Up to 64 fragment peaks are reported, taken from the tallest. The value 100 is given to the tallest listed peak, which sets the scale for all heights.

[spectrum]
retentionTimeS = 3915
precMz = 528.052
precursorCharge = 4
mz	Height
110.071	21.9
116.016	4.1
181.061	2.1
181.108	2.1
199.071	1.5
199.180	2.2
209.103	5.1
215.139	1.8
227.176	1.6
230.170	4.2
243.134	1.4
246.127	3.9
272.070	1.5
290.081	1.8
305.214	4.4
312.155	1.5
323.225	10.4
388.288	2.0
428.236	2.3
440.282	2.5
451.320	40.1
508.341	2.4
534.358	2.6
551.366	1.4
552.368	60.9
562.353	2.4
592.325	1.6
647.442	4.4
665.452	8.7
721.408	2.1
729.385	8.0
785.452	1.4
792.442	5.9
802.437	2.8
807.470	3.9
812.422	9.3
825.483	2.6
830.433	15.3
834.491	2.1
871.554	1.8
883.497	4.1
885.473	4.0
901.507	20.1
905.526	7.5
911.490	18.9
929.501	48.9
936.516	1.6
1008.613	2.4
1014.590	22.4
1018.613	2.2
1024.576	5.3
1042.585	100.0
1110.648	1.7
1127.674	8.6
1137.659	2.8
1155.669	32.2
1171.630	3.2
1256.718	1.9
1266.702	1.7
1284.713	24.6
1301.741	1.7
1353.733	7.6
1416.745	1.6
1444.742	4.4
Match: (+304.21)-HATDTVLIEC(+57.02)LTK(+304.21)
Assignment confidence: 99%
Close rivals: none
PTMs: a TMTpro tag on the N-terminus, carbamidomethylation on C10 and a TMTpro tag on K13
Elemental formula: C80[13C]14H159N19[15N]4O28S
Monoisotopic mass: 2108.1797 Da
Intensity explained: 83%
Bonds covered: 9 of 12
Neutral mass: 2108.179 Da
Labelled peaks: 1042.59 = b7; 552.37 = y2; 929.50 = b6; 451.32 = y1; 1155.67 = b8; 1284.71 = b9; 1014.59 = a7; 110.07 = Imm-H; 901.51 = a6; 911.49 = b6-H2O; 830.43 = b5; 812.42 = b5-H2O; 665.45 = y3; 1127.67 = a8; 729.39 = b4; 1024.58 = b7-H2O; 647.44 = y3-H2O; 1444.74 = b10; 305.21 = intact tag; 807.47 = y4-H2O; 802.44 = a5; 1137.66 = b8-H2O; 825.48 = y4; 534.36 = y2-H2O; 199.18 = LI-CO internal; 1256.72 = a9; 215.14 = LT internal; 290.08 = EC(+57.02) internal; 1266.70 = b9-H2O; 936.52 = y5-H2O; 1416.75 = a10; 227.18 = LI internal; 272.07 = EC(+57.02)-H2O internal; 243.13 = IE internal

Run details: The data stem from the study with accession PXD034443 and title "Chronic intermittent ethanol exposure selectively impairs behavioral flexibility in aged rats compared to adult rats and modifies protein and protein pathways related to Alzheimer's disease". Sample origin: Rattus norvegicus. Recorded for this sample: material: hippocampus; time: young adult (8 weeks old at start); tmt mix: ethanol gavage and water gavage rats; fraction: 4. Enzyme: trypsin. Spectrometer: Q Exactive HF.